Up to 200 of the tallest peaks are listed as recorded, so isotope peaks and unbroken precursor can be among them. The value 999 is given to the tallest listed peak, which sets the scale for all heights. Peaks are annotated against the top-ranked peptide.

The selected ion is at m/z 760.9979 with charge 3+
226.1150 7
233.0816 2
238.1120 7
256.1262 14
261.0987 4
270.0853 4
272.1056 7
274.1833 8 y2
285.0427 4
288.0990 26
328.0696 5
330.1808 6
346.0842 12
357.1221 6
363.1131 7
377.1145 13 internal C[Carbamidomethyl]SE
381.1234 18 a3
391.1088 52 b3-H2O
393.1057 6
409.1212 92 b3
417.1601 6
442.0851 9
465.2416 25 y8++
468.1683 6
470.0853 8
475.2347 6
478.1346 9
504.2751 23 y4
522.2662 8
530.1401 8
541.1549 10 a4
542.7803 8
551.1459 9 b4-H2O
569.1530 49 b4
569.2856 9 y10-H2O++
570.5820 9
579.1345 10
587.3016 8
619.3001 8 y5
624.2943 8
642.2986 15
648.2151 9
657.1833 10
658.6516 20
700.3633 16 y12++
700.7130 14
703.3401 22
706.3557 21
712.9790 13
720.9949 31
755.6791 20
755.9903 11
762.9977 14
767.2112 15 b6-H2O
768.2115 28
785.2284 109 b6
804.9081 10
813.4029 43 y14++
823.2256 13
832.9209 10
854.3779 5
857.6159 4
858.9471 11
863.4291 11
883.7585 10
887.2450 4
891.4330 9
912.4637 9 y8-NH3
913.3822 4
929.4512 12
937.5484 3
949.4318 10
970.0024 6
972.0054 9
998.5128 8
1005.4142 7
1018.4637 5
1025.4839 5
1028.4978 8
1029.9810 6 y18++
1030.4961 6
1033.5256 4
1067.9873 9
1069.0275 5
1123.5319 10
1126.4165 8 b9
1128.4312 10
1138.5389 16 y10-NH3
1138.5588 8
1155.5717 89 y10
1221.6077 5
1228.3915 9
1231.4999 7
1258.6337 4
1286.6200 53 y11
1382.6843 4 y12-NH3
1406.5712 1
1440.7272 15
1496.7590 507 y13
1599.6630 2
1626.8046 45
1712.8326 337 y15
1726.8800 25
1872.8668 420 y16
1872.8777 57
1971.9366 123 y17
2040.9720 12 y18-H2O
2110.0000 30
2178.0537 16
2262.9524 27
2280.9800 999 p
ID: C[Cysteinyl]SVC[Carbamidomethyl]SEPIMPEPGRDETVR
Reliability: 85%
Calculated monoisotopic mass: 2279.9643 Da; Precursor mass error: +3.3 ppm; Explained intensity: 77%; Bonds covered: 13 of 18; Taxon: Homo sapiens; Neutral mass: 2279.972 Da; Order taken from the database: P10-E11, P12-R14, E16-T17, V18-R19

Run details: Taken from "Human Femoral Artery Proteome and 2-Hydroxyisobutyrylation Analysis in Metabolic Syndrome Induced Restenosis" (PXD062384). The sample comes from Homo sapiens. The sample was digested using trypsin. Tandem mass spectra were obtained on timsTOF Pro. Multiply charged fragments may be listed at their singly charged m/z, since the data were charge-deconvoluted.